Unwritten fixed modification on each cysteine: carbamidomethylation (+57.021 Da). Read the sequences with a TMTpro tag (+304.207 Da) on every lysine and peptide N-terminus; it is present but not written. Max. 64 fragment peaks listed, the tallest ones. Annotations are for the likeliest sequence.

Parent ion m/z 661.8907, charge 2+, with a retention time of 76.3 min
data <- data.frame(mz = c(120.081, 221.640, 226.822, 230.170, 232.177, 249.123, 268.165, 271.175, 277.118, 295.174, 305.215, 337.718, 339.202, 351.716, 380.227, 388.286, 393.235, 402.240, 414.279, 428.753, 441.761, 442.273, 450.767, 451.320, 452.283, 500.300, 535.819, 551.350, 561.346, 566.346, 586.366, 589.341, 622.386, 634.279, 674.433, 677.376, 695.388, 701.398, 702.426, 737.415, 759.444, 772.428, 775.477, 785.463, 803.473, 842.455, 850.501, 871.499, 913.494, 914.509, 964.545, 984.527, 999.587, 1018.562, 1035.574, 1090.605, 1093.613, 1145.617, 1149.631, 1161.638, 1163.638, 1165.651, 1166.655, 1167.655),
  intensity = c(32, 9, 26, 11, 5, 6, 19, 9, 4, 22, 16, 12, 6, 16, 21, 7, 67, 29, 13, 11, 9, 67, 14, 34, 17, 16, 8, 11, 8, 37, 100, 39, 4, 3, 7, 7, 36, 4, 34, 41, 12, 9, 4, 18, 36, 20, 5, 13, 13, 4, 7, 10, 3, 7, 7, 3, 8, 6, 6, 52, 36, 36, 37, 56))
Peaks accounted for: y6 (586.366), y7 +D (701.398), y8 +A (772.428), y9 +V (871.499), b1 +F (452.283), b2 +V (551.350), b3 +A (622.386), b4 +D (737.415), b5 +I (850.501), b7 +GG (964.545), b8 +A (1035.574), y2-NH3 (271.175), immonium F (120.081), tag ion (305.215)
Peptide candidates:
- FVADIGGALR (firm)
Modified residues: only the fixed ones; Chemical formula: C54[13C]7H100N14[15N]2O16; Monoisotopic mass: 1321.7679 Da; Error: -0.8 ppm; Bond coverage: 7 of 9; From protein: DNA 3'-5' helicase (Bd3139, Q6MIL6); Position in protein: 162-171
Probable co-eluting peptide: HFLTPVAAFEDK, charge 3, m/z 661.71; its peaks: y1 (451.320), y2 (566.346), b2 (589.341), y3 (695.388), b3 (702.426), b4 (803.473), y4 (842.455), y5 (913.494), y6 (984.527), b6 (999.587)

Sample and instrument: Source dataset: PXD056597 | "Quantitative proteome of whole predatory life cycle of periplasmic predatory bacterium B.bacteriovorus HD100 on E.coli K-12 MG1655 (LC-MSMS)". Sampled organism(s): Bdellovibrio bacteriovorus HD100. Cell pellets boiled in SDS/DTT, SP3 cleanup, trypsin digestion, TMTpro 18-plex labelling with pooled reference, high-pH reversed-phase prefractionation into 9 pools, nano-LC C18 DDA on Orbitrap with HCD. The sample: strain: HD100 and K-12 MG1655; material: cell pellet; genotype: wild type; medium: Ca/HEPES buffer. Protease used: trypsin. These spectra were measured on Orbitrap Fusion Lumos.